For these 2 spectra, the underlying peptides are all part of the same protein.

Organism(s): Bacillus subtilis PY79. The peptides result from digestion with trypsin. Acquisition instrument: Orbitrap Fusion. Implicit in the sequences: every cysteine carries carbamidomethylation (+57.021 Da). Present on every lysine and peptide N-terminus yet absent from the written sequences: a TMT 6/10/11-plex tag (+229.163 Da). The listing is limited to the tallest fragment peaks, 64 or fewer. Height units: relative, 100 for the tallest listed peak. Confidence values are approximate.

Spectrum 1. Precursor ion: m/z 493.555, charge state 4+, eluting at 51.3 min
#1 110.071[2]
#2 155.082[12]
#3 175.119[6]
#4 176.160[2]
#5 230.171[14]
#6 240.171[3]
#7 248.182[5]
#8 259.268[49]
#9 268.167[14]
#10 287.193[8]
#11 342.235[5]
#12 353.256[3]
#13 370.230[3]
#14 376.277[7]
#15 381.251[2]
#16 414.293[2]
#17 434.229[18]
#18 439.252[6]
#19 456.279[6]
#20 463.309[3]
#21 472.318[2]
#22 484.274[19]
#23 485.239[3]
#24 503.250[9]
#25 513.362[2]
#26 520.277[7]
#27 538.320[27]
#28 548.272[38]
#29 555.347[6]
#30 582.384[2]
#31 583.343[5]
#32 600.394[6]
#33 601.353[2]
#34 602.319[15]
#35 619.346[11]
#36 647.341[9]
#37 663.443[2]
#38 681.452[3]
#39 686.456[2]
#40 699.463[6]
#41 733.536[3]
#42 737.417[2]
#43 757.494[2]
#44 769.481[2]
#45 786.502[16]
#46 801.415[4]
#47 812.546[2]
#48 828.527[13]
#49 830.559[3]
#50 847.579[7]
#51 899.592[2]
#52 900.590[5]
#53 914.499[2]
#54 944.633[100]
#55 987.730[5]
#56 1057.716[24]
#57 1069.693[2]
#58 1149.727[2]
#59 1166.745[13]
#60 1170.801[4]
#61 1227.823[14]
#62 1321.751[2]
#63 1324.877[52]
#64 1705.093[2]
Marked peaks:
internal-PG: 155.082
intact tag: 230.171
internal-PGI: 268.167
b1: 287.193
b2-CH4SO: 370.230
y1: 376.277
internal-PGIL: 381.251
b2: 434.229
b3-CH4SO: 484.274
a3: 520.277
b3: 548.272
b4-CH4SO: 583.343
a4: 619.346
b4: 647.341
y2: 733.536
b6-CH4SO: 737.417
b6: 801.415
y3-NH3: 830.559
y3: 847.579
b7: 914.499
y4: 944.633
y5: 1057.716
y6: 1170.801
y7: 1227.823
y8: 1324.877
Sequence: GM(ox)NVPGILPNKK [0.99]

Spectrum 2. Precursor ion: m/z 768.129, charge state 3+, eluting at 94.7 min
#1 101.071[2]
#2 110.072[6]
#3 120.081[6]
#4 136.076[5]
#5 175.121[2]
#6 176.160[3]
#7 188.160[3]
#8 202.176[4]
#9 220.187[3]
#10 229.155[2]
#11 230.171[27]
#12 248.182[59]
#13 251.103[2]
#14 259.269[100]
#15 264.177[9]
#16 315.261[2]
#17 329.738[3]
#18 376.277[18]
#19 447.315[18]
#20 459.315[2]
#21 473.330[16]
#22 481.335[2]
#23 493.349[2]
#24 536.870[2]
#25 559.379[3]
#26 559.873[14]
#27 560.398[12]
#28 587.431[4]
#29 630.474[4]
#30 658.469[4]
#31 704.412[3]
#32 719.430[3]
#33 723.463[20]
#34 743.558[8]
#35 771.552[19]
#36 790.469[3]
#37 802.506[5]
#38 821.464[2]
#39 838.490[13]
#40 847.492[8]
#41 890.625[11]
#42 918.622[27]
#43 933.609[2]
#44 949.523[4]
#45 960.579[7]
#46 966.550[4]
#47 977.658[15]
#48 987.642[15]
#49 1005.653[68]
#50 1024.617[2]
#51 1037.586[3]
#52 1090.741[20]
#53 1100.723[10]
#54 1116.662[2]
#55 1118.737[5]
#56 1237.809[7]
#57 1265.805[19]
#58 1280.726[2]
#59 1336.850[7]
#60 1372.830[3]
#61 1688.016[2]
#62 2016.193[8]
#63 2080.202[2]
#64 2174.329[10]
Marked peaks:
Imm-Q: 101.071
Imm-F: 120.081
Imm-Y: 136.076
intact tag: 230.171
b2(2+): 329.738
y1: 376.277
y2: 447.315
b6(2+): 559.873
y3: 560.398
b1: 587.431
a2: 630.474
b2: 658.469
y4: 723.463
a3: 743.558
b3: 771.552
b10(2+): 790.469
y5-NH3: 821.464
y5: 838.490
a4: 890.625
b4: 918.622
y6-NH3: 949.523
y6: 966.550
a5: 977.658
b5-H2O: 987.642
b5: 1005.653
y7: 1037.586
a6: 1090.741
b6-H2O: 1100.723
b6: 1118.737
a7: 1237.809
b7: 1265.805
b8: 1336.850
Sequence: KALFSIFAQDYLAK [0.99]
Likely interfering peptide: LNVYAGLVGAYIIHDPK, charge 3, m/z 767.78; its peaks: y2 473.330, b4 719.430, b6 847.492, b7 960.579, b9 1116.662

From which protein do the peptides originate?
Spore coat protein I (cotI, O34656).

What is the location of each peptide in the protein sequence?
KALFSIFAQDYLAK (80-93), GMNVPGILPNKK (95-106).

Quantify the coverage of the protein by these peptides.
A total of 26 of 357 residues (7%).